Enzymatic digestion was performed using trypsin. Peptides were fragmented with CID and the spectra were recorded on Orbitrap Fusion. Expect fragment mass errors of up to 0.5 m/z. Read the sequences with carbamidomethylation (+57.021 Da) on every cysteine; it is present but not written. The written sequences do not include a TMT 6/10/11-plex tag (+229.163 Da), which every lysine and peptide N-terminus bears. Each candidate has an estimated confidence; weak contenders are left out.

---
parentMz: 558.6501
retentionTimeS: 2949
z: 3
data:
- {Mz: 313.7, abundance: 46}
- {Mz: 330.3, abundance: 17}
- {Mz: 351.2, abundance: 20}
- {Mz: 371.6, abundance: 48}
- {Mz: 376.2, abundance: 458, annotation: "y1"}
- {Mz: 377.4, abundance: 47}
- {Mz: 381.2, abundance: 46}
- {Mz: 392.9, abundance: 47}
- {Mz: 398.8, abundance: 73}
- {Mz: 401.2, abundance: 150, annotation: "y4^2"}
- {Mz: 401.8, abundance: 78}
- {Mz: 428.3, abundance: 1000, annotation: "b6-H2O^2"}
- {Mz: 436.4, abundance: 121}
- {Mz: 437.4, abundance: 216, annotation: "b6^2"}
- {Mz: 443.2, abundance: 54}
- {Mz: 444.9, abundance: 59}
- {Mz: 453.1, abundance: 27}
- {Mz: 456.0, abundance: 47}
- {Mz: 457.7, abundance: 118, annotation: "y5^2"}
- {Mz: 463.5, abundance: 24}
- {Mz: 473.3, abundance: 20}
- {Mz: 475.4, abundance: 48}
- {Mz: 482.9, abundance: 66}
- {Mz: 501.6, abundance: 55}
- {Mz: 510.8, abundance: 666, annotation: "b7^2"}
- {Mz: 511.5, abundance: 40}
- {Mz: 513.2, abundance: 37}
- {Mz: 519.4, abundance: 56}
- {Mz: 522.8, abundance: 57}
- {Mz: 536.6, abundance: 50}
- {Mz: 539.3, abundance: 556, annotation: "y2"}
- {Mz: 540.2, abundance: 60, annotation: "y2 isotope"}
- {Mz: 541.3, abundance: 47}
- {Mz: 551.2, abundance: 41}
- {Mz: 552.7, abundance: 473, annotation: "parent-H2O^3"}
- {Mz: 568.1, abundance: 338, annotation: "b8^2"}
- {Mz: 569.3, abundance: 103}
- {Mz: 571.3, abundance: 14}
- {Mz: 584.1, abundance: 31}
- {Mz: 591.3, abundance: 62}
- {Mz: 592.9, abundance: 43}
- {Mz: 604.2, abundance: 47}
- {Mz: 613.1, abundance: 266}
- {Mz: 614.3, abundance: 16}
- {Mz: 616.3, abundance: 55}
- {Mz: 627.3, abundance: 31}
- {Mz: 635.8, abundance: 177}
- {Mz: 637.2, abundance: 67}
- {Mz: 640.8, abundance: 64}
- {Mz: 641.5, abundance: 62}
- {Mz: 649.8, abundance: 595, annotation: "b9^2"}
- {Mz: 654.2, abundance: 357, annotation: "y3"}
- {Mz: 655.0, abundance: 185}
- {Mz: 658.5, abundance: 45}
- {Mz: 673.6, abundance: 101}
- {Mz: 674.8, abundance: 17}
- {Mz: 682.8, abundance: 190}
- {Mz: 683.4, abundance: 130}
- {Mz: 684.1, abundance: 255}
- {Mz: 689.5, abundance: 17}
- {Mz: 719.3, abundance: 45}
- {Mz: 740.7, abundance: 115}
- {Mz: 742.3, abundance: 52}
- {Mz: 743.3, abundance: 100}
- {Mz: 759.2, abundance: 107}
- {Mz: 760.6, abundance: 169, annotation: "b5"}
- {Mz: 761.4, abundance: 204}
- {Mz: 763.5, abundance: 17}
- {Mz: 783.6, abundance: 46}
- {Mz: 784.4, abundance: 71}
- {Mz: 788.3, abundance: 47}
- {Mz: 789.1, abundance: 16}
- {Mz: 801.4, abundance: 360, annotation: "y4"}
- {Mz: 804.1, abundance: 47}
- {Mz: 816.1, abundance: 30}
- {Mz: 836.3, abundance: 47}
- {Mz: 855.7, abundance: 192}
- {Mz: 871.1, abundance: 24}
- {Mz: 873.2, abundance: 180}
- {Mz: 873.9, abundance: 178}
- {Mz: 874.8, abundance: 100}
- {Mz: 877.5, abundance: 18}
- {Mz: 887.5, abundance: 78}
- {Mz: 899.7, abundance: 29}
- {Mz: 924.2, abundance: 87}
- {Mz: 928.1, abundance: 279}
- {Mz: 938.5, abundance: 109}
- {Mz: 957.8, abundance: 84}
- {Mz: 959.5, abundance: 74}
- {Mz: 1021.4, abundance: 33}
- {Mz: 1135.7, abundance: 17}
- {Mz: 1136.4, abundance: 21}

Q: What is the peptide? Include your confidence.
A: GLCLSLFDYK
Match confidence: near certain